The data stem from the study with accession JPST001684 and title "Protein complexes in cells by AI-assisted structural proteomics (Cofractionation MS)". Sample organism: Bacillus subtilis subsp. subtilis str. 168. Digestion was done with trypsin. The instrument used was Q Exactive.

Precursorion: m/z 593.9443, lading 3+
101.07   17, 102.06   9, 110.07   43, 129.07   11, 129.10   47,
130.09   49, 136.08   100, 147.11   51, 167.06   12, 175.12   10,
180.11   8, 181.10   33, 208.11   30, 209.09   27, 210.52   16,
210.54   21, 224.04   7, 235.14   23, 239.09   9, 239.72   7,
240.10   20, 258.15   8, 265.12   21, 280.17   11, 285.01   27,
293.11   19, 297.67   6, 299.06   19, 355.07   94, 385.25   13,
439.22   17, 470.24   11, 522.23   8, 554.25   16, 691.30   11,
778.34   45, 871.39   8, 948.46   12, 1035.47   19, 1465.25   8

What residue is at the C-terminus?
Residue: lysine (K).

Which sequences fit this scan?
  QPVYEQSGLSHDYEK [99%]

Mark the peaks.
101.07 a1; 102.06 imm. E; 110.07 imm. H; 129.10 y1-18; 130.09 y1-17; 136.08 imm. Y; 147.11 y1; 208.11 b2-18; 209.09 b2-17; 258.15 y2-18; 265.12 internal YE-28; 293.11 internal YE; 439.22 y3; 470.24 b4-18; 554.25 y4; 691.30 y5; 778.34 y6; 871.39 b8-18; 948.46 y8; 1035.47 y9

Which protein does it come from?
2-oxoglutarate dehydrogenase E1 component (odhA, P23129), residues 807 to 821.